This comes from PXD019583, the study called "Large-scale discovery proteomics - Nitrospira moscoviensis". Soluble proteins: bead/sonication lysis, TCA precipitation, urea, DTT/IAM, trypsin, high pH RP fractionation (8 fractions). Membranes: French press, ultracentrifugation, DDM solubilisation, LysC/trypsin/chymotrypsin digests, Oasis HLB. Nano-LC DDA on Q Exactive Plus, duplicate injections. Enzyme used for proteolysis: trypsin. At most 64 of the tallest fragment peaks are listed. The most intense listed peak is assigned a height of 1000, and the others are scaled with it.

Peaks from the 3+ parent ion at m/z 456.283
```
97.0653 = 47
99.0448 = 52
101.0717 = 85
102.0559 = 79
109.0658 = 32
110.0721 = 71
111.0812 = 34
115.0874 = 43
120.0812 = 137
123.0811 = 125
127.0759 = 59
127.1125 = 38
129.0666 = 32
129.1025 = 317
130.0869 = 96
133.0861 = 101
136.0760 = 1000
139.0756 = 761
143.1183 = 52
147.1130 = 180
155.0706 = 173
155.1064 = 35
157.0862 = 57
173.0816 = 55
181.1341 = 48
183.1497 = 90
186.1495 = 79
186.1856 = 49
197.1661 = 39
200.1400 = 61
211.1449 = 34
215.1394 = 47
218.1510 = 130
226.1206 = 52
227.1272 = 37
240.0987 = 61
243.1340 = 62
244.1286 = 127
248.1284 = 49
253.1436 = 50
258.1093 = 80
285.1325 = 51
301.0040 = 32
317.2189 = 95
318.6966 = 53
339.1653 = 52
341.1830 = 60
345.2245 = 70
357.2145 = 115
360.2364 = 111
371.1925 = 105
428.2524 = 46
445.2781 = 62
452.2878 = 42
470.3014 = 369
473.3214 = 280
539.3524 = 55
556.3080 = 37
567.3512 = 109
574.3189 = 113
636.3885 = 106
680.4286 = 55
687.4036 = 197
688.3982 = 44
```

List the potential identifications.
KDLLPILEQVAK
Assignment confidence: secure

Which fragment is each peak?
b4 at 470.30; y1-H2O at 129.10; y6 at 687.40; y1 at 147.11; y2 at 218.15; b2 at 244.13; b3 at 357.21; y5 at 574.32; b5 at 567.35; internal-LEQ at 371.19; y1-NH3 at 130.09; y3 at 317.22; immonium Q at 101.07; immonium E at 102.06; y4 at 445.28; y2-H2O at 200.14; b6 at 680.43; a5 at 539.35; b2-H2O at 226.12; y4-NH3 at 428.25; b4-H2O at 452.29; y5-H2O at 556.31

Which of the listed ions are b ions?
b2, b3, b4, b5 and b6.

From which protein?
Chaperonin GroEL (groEL, A0A0K2G9S5), residues 230 to 241.

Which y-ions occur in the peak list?
y1, y2, y3, y4, y5 and y6.